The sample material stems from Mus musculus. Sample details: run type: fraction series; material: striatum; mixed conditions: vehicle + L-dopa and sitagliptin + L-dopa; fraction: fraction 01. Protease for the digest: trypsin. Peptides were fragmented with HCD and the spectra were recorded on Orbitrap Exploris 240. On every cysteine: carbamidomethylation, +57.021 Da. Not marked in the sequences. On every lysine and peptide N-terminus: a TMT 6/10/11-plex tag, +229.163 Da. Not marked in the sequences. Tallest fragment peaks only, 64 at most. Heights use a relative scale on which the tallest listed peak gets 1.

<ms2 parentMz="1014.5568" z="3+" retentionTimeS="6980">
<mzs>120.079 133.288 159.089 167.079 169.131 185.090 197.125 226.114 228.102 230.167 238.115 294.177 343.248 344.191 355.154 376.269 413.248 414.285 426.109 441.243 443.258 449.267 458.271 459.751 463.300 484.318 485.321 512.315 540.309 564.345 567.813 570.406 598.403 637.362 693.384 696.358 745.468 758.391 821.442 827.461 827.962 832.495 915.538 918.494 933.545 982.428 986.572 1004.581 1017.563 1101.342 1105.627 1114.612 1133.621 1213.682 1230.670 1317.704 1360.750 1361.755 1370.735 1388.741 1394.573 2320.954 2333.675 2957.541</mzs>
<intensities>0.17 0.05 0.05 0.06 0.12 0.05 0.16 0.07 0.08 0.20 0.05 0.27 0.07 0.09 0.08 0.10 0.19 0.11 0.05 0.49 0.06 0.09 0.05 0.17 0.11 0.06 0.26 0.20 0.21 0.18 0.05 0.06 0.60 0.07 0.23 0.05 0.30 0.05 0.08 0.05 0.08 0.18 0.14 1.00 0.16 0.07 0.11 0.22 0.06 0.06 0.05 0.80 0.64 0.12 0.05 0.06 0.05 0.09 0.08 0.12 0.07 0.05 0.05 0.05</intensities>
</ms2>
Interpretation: LAALFSTAEPSAPPVFVPVPQETSK
How sure: 99%
Not ruled out: nothing close
Mods: only the fixed ones; Molecular formula: C136[13C]8H227N29[15N]2O40; Theoretical neutral mass: 3040.6891 Da; Error: -13.3 ppm; Measured neutral mass: 3040.649 Da; Order taken from the database: P13-V15
Identified fragments:
| m/z | ion |
|---|---|
| 918.494 | y6 |
| 1114.612 | y8 |
| 1133.621 | b9 |
| 598.403 | b4 |
| 441.243 | int PPVF |
| 745.468 | b5 |
| 294.177 | int PPV |
| 485.321 | b3 |
| 693.384 | y4 |
| 1004.581 | b8 |
| 540.309 | int PPVFV |
| 230.167 | tag ion |
| 564.345 | y3 |
| 832.495 | b6 |
| 459.751 | y6^2 |
| 120.079 | immonium F |
| 933.545 | b7 |
| 197.125 | int PV |
| 915.538 | b7-H2O |
| 169.131 | int PV-CO |
| 1388.741 | b12 |
| 1213.682 | y9 |
| 414.285 | b2 |
| 463.300 | y2 |
| 986.572 | b8-H2O |
| 376.269 | y1 |
| 344.191 | int PVF |
| 821.442 | y5 |
| 1370.735 | b12-H2O |
| 355.154 | int PQE |
| 827.962 | y13^2 iso1 |
| 226.114 | int PQ |
| 343.248 | b1 |
| 637.362 | int PPVFVP |
| 167.079 | int PS-H2O |
| 1317.704 | b11 |
| 443.258 | int PVFV |
| 1017.563 | y7 |
| 570.406 | a4 |
| 185.090 | int PS |
| 1360.750 | y10 |
| 827.461 | y13^2 |
| 1105.627 | a9 |
| 1230.670 | b10 |